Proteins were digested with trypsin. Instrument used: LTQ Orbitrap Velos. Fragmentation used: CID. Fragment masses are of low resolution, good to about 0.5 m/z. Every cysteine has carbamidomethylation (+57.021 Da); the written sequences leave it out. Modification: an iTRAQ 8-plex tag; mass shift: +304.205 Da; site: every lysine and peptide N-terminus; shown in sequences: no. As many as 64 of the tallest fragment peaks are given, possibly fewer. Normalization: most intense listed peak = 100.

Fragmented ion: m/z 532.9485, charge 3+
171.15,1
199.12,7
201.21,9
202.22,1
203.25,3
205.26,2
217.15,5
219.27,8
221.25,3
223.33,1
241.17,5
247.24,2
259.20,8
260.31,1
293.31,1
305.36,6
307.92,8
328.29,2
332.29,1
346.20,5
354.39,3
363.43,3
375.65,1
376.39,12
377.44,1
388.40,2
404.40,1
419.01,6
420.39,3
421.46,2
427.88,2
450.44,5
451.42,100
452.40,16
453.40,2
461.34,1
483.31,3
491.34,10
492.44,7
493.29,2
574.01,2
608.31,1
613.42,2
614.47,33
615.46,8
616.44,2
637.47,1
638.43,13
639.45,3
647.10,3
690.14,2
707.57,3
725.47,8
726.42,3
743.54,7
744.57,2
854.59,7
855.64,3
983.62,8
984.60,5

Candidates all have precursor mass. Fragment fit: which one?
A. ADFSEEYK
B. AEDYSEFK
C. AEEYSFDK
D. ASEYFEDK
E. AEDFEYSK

A = ADFSEEYK. The matched b and y ions number 10 for A, 2 for B, 2 for C, 3 for D and 2 for E.

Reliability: 99%
Annotation:
  307.92 y2²⁺
  354.39 b4-H2O²⁺
  376.39 b1
  377.44 b1+i
  451.42 y1
  452.40 y1+i
  483.31 b6-H2O²⁺
  491.34 b2
  574.01 b7²⁺
  614.47 y2
  615.46 y2+i
  638.43 b3
  639.45 b3+i
  725.47 b4
  726.42 b4+i
  743.54 y3
  744.57 y3+i
  983.62 b6
  984.60 b6+i